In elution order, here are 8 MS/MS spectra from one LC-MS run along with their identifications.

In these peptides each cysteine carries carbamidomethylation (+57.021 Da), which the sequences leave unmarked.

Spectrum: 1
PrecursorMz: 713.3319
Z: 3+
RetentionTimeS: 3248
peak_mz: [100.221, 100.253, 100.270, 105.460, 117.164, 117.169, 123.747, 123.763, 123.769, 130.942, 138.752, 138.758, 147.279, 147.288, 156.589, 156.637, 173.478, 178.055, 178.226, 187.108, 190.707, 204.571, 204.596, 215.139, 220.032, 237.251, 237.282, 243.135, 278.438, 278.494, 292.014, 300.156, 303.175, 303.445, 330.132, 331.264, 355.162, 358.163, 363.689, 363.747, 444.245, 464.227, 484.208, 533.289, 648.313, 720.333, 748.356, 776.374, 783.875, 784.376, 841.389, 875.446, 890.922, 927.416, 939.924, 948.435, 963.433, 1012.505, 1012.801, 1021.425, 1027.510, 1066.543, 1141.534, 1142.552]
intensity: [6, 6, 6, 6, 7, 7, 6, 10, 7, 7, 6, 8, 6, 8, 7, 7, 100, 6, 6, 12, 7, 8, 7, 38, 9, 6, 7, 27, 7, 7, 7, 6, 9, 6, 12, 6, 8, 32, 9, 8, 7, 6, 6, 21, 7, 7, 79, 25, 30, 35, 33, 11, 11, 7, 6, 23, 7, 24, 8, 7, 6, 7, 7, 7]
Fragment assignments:
a2 215.139
b2 243.135
y2 303.175
internal DVD 330.132
internal PEQ 355.162
b3 358.163
internal PEQE 484.208
y4 533.289
y5 648.313
internal PEQEHV 720.333
y12²⁺ 748.356
y6 776.374
y13²⁺ 783.875
y13²⁺+i 784.376
y14²⁺ 841.389
y7 875.446
y15²⁺ 890.922
y16-NH3²⁺ 939.924
y16²⁺ 948.435
y8 1012.505
Candidate peptides: {"LEDVDAPEQEHVQDMVQR": "secure"}
Elemental formula: C88H140N26O34S
Calculated monoisotopic mass: 2136.9746 Da
Error: -0.3 ppm
Matched intensity: 52%
From protein: Anaerobic ribonucleoside-triphosphate reductase, putative (DVU_2947, Q727A8)

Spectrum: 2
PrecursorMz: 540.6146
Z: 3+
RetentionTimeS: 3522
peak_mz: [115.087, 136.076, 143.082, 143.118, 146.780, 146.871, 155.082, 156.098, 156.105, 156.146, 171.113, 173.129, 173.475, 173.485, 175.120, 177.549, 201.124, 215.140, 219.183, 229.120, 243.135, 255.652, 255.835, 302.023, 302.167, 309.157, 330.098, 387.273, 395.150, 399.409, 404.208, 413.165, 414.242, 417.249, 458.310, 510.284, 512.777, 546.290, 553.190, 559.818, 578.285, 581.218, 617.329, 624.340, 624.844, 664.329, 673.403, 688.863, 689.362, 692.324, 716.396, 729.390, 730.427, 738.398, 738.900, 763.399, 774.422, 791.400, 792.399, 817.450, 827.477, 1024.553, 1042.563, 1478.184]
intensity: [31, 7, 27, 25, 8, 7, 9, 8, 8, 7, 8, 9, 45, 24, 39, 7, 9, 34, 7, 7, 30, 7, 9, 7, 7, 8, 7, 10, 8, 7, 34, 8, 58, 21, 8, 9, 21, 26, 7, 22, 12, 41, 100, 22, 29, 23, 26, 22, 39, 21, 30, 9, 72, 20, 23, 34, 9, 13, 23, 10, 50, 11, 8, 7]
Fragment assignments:
Y immonium 136.076
y1 175.120
a2 215.140
b2 243.135
y3 417.249
y10-H2O²⁺ 512.777
y4 546.290
b5 578.285
y5 617.329
y13²⁺ 689.362
y6 716.396
y7 817.450
y10-H2O 1024.553
y10 1042.563
Candidate peptides: {"LEYTAPGATVAELER": "secure"}
Elemental formula: C71H114N18O25
Calculated monoisotopic mass: 1618.8203 Da
Error: +1.1 ppm
Matched intensity: 30%
From protein: Small ribosomal subunit protein bS6 (rpsF, Q72DH3)

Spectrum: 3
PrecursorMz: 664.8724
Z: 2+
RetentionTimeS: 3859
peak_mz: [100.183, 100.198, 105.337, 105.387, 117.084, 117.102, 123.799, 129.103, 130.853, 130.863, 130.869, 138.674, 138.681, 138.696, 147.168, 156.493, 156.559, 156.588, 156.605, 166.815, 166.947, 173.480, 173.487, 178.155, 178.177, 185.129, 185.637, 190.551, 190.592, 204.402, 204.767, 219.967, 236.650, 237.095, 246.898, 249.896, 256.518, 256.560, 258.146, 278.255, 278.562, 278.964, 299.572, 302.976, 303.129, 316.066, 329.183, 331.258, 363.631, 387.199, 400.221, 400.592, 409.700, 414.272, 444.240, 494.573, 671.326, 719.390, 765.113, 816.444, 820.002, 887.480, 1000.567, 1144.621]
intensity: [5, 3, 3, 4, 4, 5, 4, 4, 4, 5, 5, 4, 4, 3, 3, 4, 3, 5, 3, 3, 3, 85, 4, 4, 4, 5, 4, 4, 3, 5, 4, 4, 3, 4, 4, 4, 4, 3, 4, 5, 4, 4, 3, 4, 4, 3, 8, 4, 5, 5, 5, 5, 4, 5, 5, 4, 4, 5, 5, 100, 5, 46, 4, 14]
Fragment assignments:
b2 185.129
internal SGI 258.146
b4 329.183
y9²⁺ 444.240
y7 719.390
y8 816.444
y9 887.480
y10 1000.567
y12 1144.621
Candidate peptides: {"LASGIAPATAMLGR": "probable"}
Elemental formula: C57H101N17O17S
Calculated monoisotopic mass: 1327.7282 Da
Error: +1.5 ppm
Matched intensity: 39%
From protein: 5-methylthioadenosine/S-adenosylhomocysteine deaminase (mtaD, Q72B14)

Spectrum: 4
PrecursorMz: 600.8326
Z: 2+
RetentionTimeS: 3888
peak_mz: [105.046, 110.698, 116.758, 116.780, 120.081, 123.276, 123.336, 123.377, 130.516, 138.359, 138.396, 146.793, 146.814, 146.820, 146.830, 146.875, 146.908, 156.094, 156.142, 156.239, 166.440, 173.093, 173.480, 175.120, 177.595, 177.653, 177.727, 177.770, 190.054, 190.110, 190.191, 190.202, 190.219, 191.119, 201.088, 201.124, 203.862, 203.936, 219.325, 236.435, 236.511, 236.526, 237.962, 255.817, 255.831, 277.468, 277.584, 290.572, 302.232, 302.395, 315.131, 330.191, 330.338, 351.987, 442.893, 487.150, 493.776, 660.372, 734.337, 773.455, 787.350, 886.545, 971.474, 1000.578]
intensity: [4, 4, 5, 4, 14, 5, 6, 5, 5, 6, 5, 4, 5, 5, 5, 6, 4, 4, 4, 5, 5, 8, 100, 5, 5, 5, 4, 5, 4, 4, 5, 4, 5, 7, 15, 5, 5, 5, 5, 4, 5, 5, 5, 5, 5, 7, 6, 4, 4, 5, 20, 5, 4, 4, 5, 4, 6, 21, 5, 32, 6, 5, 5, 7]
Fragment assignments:
a2 173.093
b2 201.088
b3 315.131
y5 660.372
y6 773.455
y7 886.545
y8 1000.578
Candidate peptides: {"AENILDELRK": "probable"}
Elemental formula: C51H89N15O18
Calculated monoisotopic mass: 1199.6510 Da
Error: -0.3 ppm
Matched intensity: 22%
From protein: Chemotaxis protein CheA (cheA-3, Q72AC5)

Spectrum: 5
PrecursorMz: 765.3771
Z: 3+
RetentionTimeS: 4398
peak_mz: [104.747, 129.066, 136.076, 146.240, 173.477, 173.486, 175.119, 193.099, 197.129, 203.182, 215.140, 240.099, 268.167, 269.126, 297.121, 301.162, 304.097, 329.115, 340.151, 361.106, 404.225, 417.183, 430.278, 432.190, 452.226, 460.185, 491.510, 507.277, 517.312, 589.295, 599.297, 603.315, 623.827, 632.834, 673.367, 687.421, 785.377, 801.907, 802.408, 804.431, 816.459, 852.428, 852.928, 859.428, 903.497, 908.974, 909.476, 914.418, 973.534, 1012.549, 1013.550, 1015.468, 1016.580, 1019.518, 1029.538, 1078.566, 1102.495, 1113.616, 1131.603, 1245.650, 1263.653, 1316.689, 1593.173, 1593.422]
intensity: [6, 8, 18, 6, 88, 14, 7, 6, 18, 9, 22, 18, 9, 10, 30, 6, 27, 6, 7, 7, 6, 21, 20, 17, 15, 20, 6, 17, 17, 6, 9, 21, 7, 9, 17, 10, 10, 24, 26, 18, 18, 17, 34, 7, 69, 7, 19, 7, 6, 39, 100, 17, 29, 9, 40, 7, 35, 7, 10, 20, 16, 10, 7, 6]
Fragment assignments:
Y immonium 136.076
y1 175.119
b2-H2O 240.099
internal PGN 269.126
b3-H2O 297.121
y4 430.278
b4-H2O 460.185
y7 673.367
y17²⁺ 801.907
y17²⁺+i 802.408
y18²⁺ 852.428
y9 859.428
y19²⁺ 908.974
y11 1029.538
y13-H2O 1245.650
y13 1263.653
Candidate peptides: {"EQGYLTAPGNPHGIADAGDIAAR": "probable"}
Elemental formula: C98H152N30O34
Calculated monoisotopic mass: 2293.1087 Da
Error: +0.3 ppm
Matched intensity: 26%
From protein: DNA-binding domain, excisionase family (DVU_3193, Q725M0)
Likely co-fragmented peptide: ITANDLSEAVLASAR (2+, m/z 765.91): b2 215.140, y4 404.225, y5 517.312, y7 687.421, y8 816.459, y9 903.497, y10 1016.580, y11 1131.603, y13 1316.689

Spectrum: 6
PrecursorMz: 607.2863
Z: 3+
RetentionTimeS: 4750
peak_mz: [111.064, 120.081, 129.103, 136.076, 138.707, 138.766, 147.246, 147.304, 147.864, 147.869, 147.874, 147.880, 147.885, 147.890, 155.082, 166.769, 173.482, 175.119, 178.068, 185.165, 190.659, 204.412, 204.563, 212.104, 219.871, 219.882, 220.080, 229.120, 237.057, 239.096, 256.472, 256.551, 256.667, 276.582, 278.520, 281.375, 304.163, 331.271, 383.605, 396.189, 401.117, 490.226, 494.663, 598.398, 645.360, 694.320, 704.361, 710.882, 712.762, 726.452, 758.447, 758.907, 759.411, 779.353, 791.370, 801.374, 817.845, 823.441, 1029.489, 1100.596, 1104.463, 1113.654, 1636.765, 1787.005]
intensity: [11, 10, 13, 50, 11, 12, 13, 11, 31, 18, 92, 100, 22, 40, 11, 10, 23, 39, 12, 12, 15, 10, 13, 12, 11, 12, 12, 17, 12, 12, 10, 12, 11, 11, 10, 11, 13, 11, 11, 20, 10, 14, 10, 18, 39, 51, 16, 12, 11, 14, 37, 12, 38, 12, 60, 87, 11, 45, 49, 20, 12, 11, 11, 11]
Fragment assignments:
F immonium 120.081
y1 175.119
y7²⁺ 396.189
y4 490.226
y6 694.320
y7 791.370
b7 801.374
b9 1029.489
Candidate peptides: {"SRAEELDIDPGFAEDR": "probable"}
Elemental formula: C76H118N22O30
Calculated monoisotopic mass: 1818.8384 Da
Error: -0.7 ppm
Matched intensity: 24%
From protein: Lon protease (lon, A0A0H3A8D8)

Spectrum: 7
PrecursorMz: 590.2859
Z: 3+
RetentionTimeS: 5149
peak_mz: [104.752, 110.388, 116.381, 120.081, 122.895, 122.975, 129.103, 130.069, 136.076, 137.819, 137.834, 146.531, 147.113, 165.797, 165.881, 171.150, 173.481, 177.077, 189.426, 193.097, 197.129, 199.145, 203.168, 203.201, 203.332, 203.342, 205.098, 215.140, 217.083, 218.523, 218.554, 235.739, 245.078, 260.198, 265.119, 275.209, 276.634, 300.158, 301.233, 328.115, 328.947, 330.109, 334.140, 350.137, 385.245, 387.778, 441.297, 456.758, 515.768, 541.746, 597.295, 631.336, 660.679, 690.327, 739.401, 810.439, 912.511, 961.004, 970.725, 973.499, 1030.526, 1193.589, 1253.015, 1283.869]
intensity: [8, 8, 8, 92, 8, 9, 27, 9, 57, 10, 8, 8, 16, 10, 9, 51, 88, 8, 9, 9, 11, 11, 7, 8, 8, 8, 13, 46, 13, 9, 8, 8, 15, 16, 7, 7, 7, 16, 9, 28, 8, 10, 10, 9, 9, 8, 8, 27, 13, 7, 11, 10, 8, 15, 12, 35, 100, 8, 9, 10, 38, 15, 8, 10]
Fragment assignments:
F immonium 120.081
y1-H2O 129.103
Y immonium 136.076
y1 147.113
a2 215.140
y2 275.209
internal FGE 334.140
internal GEY 350.137
y9²⁺ 515.768
y10²⁺ 597.295
y12²⁺ 690.327
y6 739.401
y7 810.439
y8 973.499
y9 1030.526
y10 1193.589
Candidate peptides: {"ELFGEYGYADTTFKK": "secure"}
Elemental formula: C83H117N17O26
Calculated monoisotopic mass: 1767.8356 Da
Error: +0.2 ppm
Matched intensity: 37%
From protein: Transcriptional regulator, TetR family (DVU_1690, Q72BE6)

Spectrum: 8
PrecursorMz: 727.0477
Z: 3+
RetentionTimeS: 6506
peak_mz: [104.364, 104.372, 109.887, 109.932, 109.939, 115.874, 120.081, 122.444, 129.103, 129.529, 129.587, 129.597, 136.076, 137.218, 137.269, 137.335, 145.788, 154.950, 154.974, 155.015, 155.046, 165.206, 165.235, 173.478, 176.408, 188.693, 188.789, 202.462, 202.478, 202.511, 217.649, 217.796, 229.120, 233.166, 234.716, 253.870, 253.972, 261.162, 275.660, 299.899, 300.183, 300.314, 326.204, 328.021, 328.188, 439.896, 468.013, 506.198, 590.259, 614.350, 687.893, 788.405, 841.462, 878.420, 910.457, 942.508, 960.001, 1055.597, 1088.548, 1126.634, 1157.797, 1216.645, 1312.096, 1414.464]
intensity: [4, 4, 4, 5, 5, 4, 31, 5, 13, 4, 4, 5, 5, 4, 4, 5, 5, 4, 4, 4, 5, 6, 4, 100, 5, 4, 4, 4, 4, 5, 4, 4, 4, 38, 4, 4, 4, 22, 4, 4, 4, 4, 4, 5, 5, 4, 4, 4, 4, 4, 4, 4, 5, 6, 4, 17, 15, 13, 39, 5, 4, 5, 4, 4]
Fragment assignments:
F immonium 120.081
y1-H2O 129.103
a2 233.166
b2 261.162
internal LVD 328.188
y8 878.420
y16²⁺ 910.457
y17²⁺ 960.001
y10 1088.548
y11 1216.645
Candidate peptides: {"FLVDNFNIKPISTADEDLK": "probable"}
Elemental formula: C99H155N23O32
Calculated monoisotopic mass: 2178.1208 Da
Error: +0.2 ppm
Matched intensity: 34%
From protein: Hydroxylamine reductase (hcp, A0A0H3A6S9)

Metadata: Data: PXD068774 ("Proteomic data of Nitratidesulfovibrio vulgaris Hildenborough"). Sample origin: Nitratidesulfovibrio vulgaris str. Hildenborough. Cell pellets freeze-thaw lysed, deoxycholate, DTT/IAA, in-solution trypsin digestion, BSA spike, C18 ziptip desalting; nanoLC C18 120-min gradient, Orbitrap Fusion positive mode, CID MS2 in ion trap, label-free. Experimental condition: strain: Hildenborough DSM 644; material: whole cell pellet; treatment: no sulfamethoxazole; dose: 0 µM; medium: hydrogen, acetate, sulfate; time: day 31, late stationary phase; extract: tryptic digest of crude extract. Proteolysis was carried out with trypsin. Mass spectrometer: Orbitrap Fusion. Fragmentation method: HCD.